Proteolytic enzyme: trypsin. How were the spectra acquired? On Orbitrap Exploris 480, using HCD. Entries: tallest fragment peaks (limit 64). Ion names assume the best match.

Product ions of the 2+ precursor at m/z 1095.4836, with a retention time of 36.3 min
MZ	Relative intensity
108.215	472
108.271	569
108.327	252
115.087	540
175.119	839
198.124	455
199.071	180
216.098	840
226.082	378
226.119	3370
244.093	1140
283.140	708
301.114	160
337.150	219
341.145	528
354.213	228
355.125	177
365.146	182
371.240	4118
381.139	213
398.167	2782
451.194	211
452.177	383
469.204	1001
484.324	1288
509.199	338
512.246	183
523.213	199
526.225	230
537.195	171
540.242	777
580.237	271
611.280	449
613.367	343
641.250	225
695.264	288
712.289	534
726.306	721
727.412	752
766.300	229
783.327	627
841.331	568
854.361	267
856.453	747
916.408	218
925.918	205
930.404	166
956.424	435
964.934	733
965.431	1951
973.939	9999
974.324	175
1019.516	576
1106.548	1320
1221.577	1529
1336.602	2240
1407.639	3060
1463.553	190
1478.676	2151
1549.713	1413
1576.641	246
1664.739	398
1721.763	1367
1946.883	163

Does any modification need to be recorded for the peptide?
No, none to report.

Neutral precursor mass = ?
From (m/z − 1.00728) × 2 we get 2188.953 Da.

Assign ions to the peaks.
175.119 (y1), 198.124 (int. PQ-CO), 216.098 (a2), 226.082 (b2-H2O), 226.119 (int. PQ), 244.093 (b2), 283.140 (int. PQG), 301.114 (int. QGD), 341.145 (b3), 354.213 (y3-NH3), 371.240 (y3), 398.167 (int. PQGD), 451.194 (b4-H2O), 452.177 (b4-NH3), 469.204 (b4), 484.324 (y4), 509.199 (b5-NH3), 526.225 (b5), 540.242 (int. PQGDAA), 613.367 (y5), 641.250 (b6), 695.264 (b7-NH3), 712.289 (b7), 727.412 (y6), 766.300 (b8-NH3), 783.327 (b8), 854.361 (b9), 856.453 (y7), 916.408 (y17-H2O(2+)), 964.934 (y18-H2O(2+)), 965.431 (y18-NH3(2+)), 973.939 (y18(2+)), 1019.516 (y8), 1106.548 (y9), 1221.577 (y10), 1336.602 (y11), 1407.639 (y12), 1463.553 (b14), 1478.676 (y13), 1549.713 (y14), 1664.739 (y15), 1721.763 (y16), 1946.883 (y18)

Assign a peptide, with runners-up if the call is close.
1. NEPQGDAAADDSYENELPVR (confident)

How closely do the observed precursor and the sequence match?
The deviation from the calculated m/z of 1095.4827 is +0.8 ppm.

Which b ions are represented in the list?
b2, b3, b4, b5, b6, b7, b8, b9 and b14.

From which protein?
Cytochrome c oxidase subunit 1 (ctaD, D6AX10, Streptomyces albidoflavus), residues 5 to 24.